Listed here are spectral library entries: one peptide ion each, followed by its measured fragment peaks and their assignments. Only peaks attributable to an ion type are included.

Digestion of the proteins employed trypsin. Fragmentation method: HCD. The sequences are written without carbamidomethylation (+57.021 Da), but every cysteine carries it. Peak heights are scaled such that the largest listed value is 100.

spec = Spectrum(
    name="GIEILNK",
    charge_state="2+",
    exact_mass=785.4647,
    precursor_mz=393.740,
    peakList=[(129.103, 4.92, "y1-18"), (143.118, 100.00, "a2"), (147.113, 3.94, "y1"), (171.112, 44.58, "b2"), (244.163, 2.17, "y4^2"), (261.157, 10.73, "y2"), (300.157, 9.06, "b3"), (308.684, 4.33, "y5^2"), (356.223, 4.14, "y6-18^2"), (374.241, 11.81, "y3"), (384.732, 9.16, "precursor-18^2"), (385.225, 5.91, "precursor-17^2"), (385.243, 4.14, "a4"), (413.242, 5.71, "b4"), (487.325, 12.79, "y4"), (498.332, 9.06, "a5"), (526.324, 4.14, "b5"), (598.360, 7.09, "y5-18"), (616.370, 92.53, "y5")]
)
Match probability: 98%